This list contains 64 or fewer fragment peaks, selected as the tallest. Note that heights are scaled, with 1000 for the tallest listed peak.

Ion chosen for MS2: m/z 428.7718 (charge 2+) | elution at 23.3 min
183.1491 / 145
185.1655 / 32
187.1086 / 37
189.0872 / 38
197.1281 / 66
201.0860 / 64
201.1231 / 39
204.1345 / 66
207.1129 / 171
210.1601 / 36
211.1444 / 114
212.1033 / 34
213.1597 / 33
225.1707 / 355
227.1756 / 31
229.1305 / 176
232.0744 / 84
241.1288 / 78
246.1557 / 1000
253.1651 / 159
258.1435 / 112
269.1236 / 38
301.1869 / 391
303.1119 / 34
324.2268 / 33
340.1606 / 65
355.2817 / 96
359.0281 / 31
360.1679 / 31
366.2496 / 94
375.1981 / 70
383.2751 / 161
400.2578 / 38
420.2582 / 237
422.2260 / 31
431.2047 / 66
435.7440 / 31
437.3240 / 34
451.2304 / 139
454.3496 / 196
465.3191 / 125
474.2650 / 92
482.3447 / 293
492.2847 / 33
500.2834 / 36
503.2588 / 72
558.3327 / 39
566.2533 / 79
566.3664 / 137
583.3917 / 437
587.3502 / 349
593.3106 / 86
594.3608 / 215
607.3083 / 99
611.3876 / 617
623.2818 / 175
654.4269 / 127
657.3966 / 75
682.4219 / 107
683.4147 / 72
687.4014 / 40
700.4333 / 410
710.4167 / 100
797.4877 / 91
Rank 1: RLLVEAR (confidence 99%)
Modified residues: none | Molecular formula: C37H69N13O10 | Intensity explained: 60% | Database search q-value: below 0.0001 | Organism: Leishmania mexicana
Fragment ions:
185.1655 → int(LV-CO)
201.0860 → int(EA)
213.1597 → int(LV)
227.1756 → int(LL)
229.1305 → y2-NH3
246.1557 → y2
253.1651 → b2-NH3
355.2817 → a3
366.2496 → b3-NH3
375.1981 → y3
383.2751 → b3
420.2582 → precursor-NH3++
454.3496 → a4
465.3191 → b4-NH3
474.2650 → y4
482.3447 → b4
583.3917 → a5
587.3502 → y5
594.3608 → b5-NH3
611.3876 → b5
654.4269 → a6
682.4219 → b6
700.4333 → y6

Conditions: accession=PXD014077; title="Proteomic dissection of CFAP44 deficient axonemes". Organism(s): Leishmania mexicana MHOM/GT/2001/U1103. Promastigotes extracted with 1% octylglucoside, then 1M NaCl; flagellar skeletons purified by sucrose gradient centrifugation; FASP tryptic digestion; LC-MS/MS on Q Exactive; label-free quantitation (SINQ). The sample: strain: MHOM/GT/2001/U1103 Cas9 T7; material: flagellar skeletons (axonemes) of promastigotes; genotype: parental (Cas9 T7); extract: detergent- and salt-insoluble flagellar skeleton fraction. Digestion was done with trypsin. Instrument: Q Exactive; fragmentation: HCD.